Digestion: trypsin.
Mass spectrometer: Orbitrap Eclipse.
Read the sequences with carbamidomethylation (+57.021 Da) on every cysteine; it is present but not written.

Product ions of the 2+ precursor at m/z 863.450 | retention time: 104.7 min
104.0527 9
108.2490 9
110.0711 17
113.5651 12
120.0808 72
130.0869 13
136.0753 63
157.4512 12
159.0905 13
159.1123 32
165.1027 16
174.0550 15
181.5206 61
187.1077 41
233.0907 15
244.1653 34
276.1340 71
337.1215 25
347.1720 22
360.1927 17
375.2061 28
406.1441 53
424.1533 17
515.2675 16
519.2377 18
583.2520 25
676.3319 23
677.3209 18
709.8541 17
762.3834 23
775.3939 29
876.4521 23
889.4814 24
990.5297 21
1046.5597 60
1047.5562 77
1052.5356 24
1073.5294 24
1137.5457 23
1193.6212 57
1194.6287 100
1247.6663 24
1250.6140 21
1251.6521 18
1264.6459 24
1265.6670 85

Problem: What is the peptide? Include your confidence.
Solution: SVFQAFGTIVSVDMPK
Conf.: 99%

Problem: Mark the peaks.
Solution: 104.0527 immonium M, 120.0808 immonium F, 130.0869 y1-NH3, 159.1123 a2, 187.1077 b2, 244.1653 y2, 276.1340 internal AFG, 347.1720 internal FQA, 375.2061 y3, 676.3319 y6, 775.3939 y7, 1046.5597 y10, 1047.5562 y10 iso1, 1193.6212 y11